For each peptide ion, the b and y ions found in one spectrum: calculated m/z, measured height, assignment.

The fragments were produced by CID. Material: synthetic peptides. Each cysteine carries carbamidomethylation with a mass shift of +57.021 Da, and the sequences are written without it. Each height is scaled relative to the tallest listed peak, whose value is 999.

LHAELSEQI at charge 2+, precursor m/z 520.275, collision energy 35
226.119 (52) (b4 2+),
251.150 (16) (b2),
260.160 (122) (y2),
322.187 (13) (b3),
389.203 (233) (y3),
390.698 (156) (b7 2+),
451.230 (36) (b4),
454.727 (999) (b8 2+),
476.235 (188) (y4),
564.314 (188) (b5),
589.319 (16) (y5),
651.346 (126) (b6),
718.362 (3) (y6),
780.389 (237) (b7),
789.399 (18) (y7),
908.447 (319) (b8),
926.458 (18) (y8)

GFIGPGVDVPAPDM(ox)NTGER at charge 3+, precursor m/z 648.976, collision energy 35
205.097 (65) (b2),
304.162 (101) (y2),
318.181 (288) (b3),
361.183 (21) (y3),
362.158 (19) (y6 2+),
375.203 (400) (b4),
419.672 (8) (y7 2+),
462.231 (20) (y4),
468.198 (532) (y8 2+),
472.255 (177) (b5),
503.717 (85) (y9 2+),
529.277 (148) (b6),
552.243 (412) (y10 2+),
576.274 (92) (y5),
601.777 (148) (y11 2+),
628.345 (889) (b7),
659.291 (214) (y12 2+),
708.825 (92) (y13 2+),
723.309 (43) (y6),
737.336 (28) (y14 2+),
743.372 (276) (b8),
785.862 (694) (y15 2+),
814.373 (999) (y16 2+),
838.336 (42) (y7),
842.441 (718) (b9),
870.915 (364) (y17 2+),
935.389 (111) (y8),
939.493 (27) (b10),
944.449 (58) (y18 2+),
1006.426 (14) (y9),
1010.531 (924) (b11),
1103.479 (46) (y10),
1107.583 (5) (b12),
1202.547 (2) (y11),
1222.610 (28) (b13),
1369.646 (3) (b14),
1416.642 (7) (y13)

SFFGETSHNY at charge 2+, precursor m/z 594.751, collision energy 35
182.081 (27) (y1),
235.108 (351) (b2),
296.124 (50) (y2),
311.135 (1) (y5 2+),
375.656 (2) (y6 2+),
382.176 (198) (b3),
404.167 (5) (y7 2+),
433.183 (129) (y3),
439.198 (67) (b4),
447.193 (19) (b8 2+),
477.701 (927) (y8 2+),
504.215 (116) (b9 2+),
520.215 (189) (y4),
551.235 (52) (y9 2+),
568.240 (193) (b5),
621.263 (405) (y5),
669.288 (73) (b6),
750.305 (151) (y6),
756.320 (35) (b7),
807.327 (759) (y7),
893.379 (74) (b8),
954.395 (999) (y8),
1007.422 (102) (b9)

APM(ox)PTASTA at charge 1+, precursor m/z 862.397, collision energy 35
278.135 (4) (y3),
316.133 (29) (b3),
349.172 (9) (y4),
413.185 (12) (b4),
450.219 (51) (y5),
514.233 (129) (b5),
547.272 (999) (y6),
585.270 (405) (b6),
672.302 (194) (b7),
694.308 (272) (y7),
773.350 (197) (b8),
791.360 (96) (y8)

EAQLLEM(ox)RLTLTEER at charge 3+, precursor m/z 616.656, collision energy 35
175.119 (5) (y1),
201.087 (22) (b2),
217.106 (9) (y3 2+),
267.630 (7) (y4 2+),
304.162 (43) (y2),
324.172 (14) (y5 2+),
329.146 (35) (b3),
374.695 (39) (y6 2+),
431.237 (20) (y7 2+),
433.204 (126) (y3),
442.230 (52) (b4),
494.250 (57) (b8 2+),
509.288 (72) (y8 2+),
534.252 (268) (y4),
555.314 (223) (b5),
582.806 (220) (y9 2+),
601.316 (210) (b10 2+),
647.327 (999) (y10 2+),
647.336 (999) (y5),
657.858 (25) (b11 2+),
684.356 (16) (b6),
703.869 (518) (y11 2+),
708.382 (36) (b12 2+),
748.384 (227) (y6),
760.411 (354) (y12 2+),
772.903 (13) (b13 2+),
824.440 (110) (y13 2+),
831.392 (23) (b7),
837.424 (35) (b14 2+),
859.959 (24) (y14 2+),
861.468 (31) (y7),
987.493 (7) (b8),
1017.569 (6) (y8),
1100.577 (5) (b9),
1201.625 (2) (b10)

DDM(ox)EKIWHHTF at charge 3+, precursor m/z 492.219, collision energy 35
166.086 (200) (y1),
231.061 (127) (b2),
267.134 (215) (y2),
271.130 (56) (y4 2+),
318.121 (19) (b5 2+),
364.169 (250) (y5 2+),
378.097 (118) (b3),
404.193 (201) (y3),
420.711 (206) (y6 2+),
467.702 (171) (b7 2+),
484.759 (112) (y7 2+),
507.139 (105) (b4),
536.232 (71) (b8 2+),
541.252 (351) (y4),
549.280 (420) (y8 2+),
604.761 (551) (b9 2+),
622.798 (999) (y9 2+),
635.234 (135) (b5),
655.285 (816) (b10 2+),
680.311 (234) (y10 2+),
727.331 (187) (y5),
748.318 (230) (b6),
840.415 (32) (y6),
934.398 (15) (b7),
1071.456 (23) (b8),
1097.553 (2) (y8),
1208.515 (4) (b9)